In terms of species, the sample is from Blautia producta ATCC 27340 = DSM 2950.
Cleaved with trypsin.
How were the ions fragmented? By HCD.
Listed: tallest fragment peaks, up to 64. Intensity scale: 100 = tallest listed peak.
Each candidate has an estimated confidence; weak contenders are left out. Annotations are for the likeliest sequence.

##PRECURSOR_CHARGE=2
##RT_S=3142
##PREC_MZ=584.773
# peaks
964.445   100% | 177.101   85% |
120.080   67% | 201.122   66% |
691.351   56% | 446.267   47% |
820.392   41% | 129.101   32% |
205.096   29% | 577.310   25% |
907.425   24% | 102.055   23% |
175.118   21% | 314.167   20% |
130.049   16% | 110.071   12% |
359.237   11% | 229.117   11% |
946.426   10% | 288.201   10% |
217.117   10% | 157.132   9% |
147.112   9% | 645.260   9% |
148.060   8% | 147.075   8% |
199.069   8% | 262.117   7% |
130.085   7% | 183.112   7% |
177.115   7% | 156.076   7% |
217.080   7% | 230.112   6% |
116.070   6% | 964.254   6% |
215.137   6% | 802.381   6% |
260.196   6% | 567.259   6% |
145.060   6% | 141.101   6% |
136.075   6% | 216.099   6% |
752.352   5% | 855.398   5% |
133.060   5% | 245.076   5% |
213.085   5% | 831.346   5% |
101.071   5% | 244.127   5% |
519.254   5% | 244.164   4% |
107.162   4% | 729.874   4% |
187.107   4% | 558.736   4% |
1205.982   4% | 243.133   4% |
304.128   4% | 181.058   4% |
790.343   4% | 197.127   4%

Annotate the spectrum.
102.055	imm(E)
120.080	imm(F)
145.060	GS internal
175.118	y1
177.101	a2
199.069	SE-18 internal
205.096	b2
217.080	SE internal
262.117	b3
288.201	y2
359.237	y3
446.267	y4
577.310	y5
691.351	y6
802.381	y7-18
820.392	y7
907.425	y8
946.426	y9-18
964.445	y9

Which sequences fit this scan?
GFGSENMSAIR
Certainty: firm

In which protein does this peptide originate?
Fumarate hydratase (GXM18_18340, A0ABX6JD79), residues 146 to 156.

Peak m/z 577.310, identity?
The peak at m/z 577.310 is the ion y5, which here means the last 5 residues (MSAIR), charge 1+.